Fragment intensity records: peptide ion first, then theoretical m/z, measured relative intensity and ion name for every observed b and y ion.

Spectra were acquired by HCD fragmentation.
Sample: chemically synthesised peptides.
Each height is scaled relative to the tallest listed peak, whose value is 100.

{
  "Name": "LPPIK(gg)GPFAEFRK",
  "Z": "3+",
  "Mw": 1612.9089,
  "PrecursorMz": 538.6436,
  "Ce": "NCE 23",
  "msms": [[211.144, 14, "b2"], [450.282, 1, "y3"], [476.256, 2, "y8++"], [579.325, 2, "y4"], [597.325, 2, "y9++"], [650.362, 3, "y5"], [653.867, 2, "y10++"], [702.393, 100, "y11++"], [750.920, 11, "y12++"], [951.505, 1, "y8"]]
}

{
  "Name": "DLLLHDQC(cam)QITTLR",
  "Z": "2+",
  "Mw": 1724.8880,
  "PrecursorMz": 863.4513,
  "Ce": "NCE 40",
  "msms": [[175.119, 37, "y1"], [229.118, 100, "b2"], [288.203, 8, "y2"], [342.202, 25, "b3"], [389.251, 7, "y3"], [490.298, 15, "y4"], [592.345, 3, "b5"], [603.382, 7, "y5"], [636.312, 20, "y10++"], [731.441, 8, "y6"], [891.472, 19, "y7"], [1019.530, 51, "y8"], [1134.557, 60, "y9"], [1271.616, 37, "y10"], [1384.700, 12, "y11"]]
}

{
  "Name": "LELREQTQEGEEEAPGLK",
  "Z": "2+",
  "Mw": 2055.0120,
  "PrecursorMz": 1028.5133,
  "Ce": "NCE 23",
  "msms": [[260.197, 4, "y2"], [414.271, 88, "y4"], [485.308, 29, "y5"], [512.319, 5, "b4"], [614.351, 10, "y6"], [641.362, 4, "b5"], [743.393, 11, "y7"], [769.420, 4, "b6"], [786.363, 5, "b13++"], [870.468, 3, "b7"], [898.919, 11, "b16++"], [907.450, 100, "y16++"], [929.457, 16, "y9"], [955.461, 14, "b17++"], [998.527, 7, "b8"], [1127.569, 16, "b9"], [1287.606, 5, "y12"], [1313.633, 9, "b11"], [1442.676, 11, "b12"], [1571.718, 25, "b13"], [1642.755, 61, "b14"]]
}

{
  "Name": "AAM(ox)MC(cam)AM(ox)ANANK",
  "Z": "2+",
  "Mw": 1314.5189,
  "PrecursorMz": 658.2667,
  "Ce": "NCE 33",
  "msms": [[143.081, 36, "b2"], [147.113, 21, "y1"], [261.156, 36, "y2"], [290.117, 100, "b3"], [332.193, 29, "y3"], [421.157, 11, "b4"], [446.236, 34, "y4"], [517.273, 34, "y5"], [587.230, 20, "y10++"], [664.308, 24, "y6"], [735.345, 56, "y7"], [895.376, 82, "y8"], [1026.417, 84, "y9"]]
}

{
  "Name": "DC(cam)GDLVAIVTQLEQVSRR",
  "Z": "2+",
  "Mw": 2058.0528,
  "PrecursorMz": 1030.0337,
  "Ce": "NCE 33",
  "msms": [[175.119, 38, "y1"], [276.065, 12, "b2"], [333.086, 12, "b3"], [448.113, 31, "b4"], [561.197, 19, "b5"], [645.379, 12, "y5"], [660.266, 12, "b6"], [664.886, 6, "y11++"], [700.404, 12, "y12++"], [731.303, 12, "b7"], [806.481, 100, "y14++"], [892.505, 6, "y16++"], [972.520, 100, "y17++"], [1116.612, 6, "y9"]]
}

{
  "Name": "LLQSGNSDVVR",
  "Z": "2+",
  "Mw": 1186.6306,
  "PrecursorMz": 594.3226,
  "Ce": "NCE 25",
  "msms": [[175.119, 12, "y1"], [227.175, 51, "b2"], [274.187, 10, "y2"], [355.234, 30, "b3"], [373.256, 8, "y3"], [442.266, 8, "b4"], [481.239, 100, "y9++"], [488.283, 8, "y4"], [499.287, 2, "b5"], [537.781, 23, "y10++"], [575.315, 13, "y5"], [613.330, 1, "b6"], [689.358, 10, "y6"], [746.379, 34, "y7"], [815.389, 3, "b8"], [833.411, 90, "y8"], [961.470, 56, "y9"], [1074.554, 3, "y10"]]
}

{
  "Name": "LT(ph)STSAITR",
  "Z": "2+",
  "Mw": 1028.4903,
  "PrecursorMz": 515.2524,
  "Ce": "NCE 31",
  "msms": [[175.119, 19, "y1"], [276.167, 12, "y2"], [295.105, 10, "b2"], [324.687, 4, "y6++"], [389.251, 18, "y3"], [460.288, 26, "y4"], [547.320, 60, "y5"], [648.367, 53, "y6"], [735.400, 100, "y7"], [916.414, 6, "y8"]]
}

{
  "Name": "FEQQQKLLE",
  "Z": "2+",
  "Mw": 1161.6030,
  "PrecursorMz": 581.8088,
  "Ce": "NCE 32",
  "msms": [[148.060, 100, "y1"], [261.145, 74, "y2"], [277.118, 77, "b2"], [374.229, 6, "y3"], [395.198, 12, "b6++"], [405.177, 29, "b3"], [443.753, 5, "y7++"], [451.740, 9, "b7++"], [502.324, 42, "y4"], [533.235, 25, "b4"], [630.382, 27, "y5"], [661.294, 32, "b5"], [758.441, 23, "y6"], [789.389, 30, "b6"], [886.499, 25, "y7"], [902.473, 85, "b7"], [1015.542, 20, "y8"]]
}

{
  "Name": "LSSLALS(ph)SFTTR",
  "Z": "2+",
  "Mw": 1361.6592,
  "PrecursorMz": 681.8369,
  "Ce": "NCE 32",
  "msms": [[175.119, 36, "y1"], [201.123, 83, "b2"], [276.167, 23, "y2"], [288.155, 58, "b3"], [377.214, 26, "y3"], [472.277, 32, "b5"], [538.263, 22, "y9++"], [611.315, 46, "y5"], [778.313, 100, "y6"], [891.397, 31, "y7"], [962.434, 89, "y8"], [1075.518, 20, "y9"]]
}

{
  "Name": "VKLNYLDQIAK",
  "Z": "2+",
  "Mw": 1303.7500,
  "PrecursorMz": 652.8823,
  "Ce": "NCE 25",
  "msms": [[147.113, 46, "y1"], [218.150, 29, "y2"], [331.234, 8, "y3"], [455.298, 43, "b4"], [459.293, 23, "y4"], [487.769, 4, "b8++"], [544.311, 7, "b9++"], [574.320, 25, "y5"], [579.830, 3, "b10++"], [603.348, 64, "y10++"], [618.361, 16, "b5"], [687.404, 36, "y6"], [731.445, 10, "b6"], [846.472, 10, "b7"], [850.467, 100, "y7"], [974.531, 13, "b8"], [1087.615, 14, "b9"], [1205.689, 4, "y10"]]
}

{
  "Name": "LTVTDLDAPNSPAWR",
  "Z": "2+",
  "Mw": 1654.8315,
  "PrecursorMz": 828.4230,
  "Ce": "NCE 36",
  "msms": [[175.119, 20, "y1"], [215.139, 23, "b2"], [314.207, 2, "b3"], [361.198, 5, "y2"], [414.212, 3, "y7++"], [415.255, 3, "b4"], [432.235, 2, "y3"], [529.288, 23, "y4"], [530.282, 8, "b5"], [616.320, 8, "y5"], [730.363, 6, "y6"], [827.416, 100, "y7"], [898.453, 99, "y8"], [1013.480, 45, "y9"], [1126.564, 23, "y10"], [1127.558, 9, "b11"], [1241.591, 19, "y11"], [1342.639, 23, "y12"], [1441.707, 5, "y13"]]
}